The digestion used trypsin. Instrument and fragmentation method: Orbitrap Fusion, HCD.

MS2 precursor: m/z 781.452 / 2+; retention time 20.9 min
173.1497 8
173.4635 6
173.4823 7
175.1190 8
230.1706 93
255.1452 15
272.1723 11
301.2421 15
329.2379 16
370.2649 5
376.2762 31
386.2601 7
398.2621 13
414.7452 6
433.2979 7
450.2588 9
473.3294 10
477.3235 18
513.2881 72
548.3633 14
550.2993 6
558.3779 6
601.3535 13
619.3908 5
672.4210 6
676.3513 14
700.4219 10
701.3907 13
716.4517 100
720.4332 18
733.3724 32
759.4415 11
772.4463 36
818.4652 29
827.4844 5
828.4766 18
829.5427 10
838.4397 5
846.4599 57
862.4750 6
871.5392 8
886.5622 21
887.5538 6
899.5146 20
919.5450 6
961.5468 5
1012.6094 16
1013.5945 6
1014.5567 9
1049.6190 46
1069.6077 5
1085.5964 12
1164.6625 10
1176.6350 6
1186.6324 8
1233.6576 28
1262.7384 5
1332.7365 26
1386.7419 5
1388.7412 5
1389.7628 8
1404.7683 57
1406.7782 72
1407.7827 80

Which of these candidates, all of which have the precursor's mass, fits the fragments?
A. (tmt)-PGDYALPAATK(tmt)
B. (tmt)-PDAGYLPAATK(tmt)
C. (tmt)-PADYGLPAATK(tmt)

Option C.

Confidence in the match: 99%
Fragment ions:
230.17	tag ion
370.26	a2
376.28	y1
398.26	b2
477.32	y2
513.29	b3
548.36	y3
619.39	y4
676.35	b4
716.45	y5
733.37	b5
772.45	precursor-H2O++
818.47	a6
829.54	y6
846.46	b6
886.56	y7
1014.56	b8
1049.62	y8
1085.60	b9
1164.66	y9
1186.63	b10